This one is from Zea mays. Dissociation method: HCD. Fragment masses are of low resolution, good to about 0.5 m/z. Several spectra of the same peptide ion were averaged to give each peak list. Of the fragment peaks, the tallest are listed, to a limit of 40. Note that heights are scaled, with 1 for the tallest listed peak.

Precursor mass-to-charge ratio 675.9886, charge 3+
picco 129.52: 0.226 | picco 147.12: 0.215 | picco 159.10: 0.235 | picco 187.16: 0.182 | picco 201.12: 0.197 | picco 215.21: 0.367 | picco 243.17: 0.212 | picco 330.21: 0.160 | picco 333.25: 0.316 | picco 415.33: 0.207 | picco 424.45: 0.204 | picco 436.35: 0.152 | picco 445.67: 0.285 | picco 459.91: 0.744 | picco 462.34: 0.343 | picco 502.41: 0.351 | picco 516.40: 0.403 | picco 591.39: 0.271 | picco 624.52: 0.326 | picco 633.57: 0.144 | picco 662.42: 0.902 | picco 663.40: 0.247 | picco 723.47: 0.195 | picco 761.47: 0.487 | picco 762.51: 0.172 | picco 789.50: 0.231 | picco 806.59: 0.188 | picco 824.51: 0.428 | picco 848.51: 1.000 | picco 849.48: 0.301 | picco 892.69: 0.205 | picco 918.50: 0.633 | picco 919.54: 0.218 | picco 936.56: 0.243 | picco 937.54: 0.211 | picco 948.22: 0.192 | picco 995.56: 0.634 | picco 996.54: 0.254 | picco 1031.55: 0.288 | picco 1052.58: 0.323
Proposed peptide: IEGDHHTGALFSVAEEGEK 0.99
Formula: C87H132N24O32 | Share of listed intensity explained: 73%
Marked peaks:
| m/z | ion |
|---|---|
| 147.12 | y1 |
| 215.21 | a2 |
| 243.17 | b2 |
| 333.25 | y3 |
| 415.33 | b4 |
| 424.45 | b8 2+ |
| 459.91 | b9 2+ |
| 462.34 | y4 |
| 516.40 | b10 2+ |
| 591.39 | y5 |
| 624.52 | b12-H2O 2+ |
| 633.57 | b12 2+ |
| 662.42 | y6 |
| 663.40 | y6 isotope |
| 761.47 | y7 |
| 762.51 | y7 isotope |
| 806.59 | y15 2+ |
| 848.51 | y8 |
| 849.48 | y8 isotope |
| 892.69 | y17 2+ |
| 918.50 | b9 |
| 919.54 | b9 isotope |
| 948.22 | y18-H2O 2+ |
| 995.56 | y9 |
| 996.54 | y9 isotope |
| 1031.55 | b10 |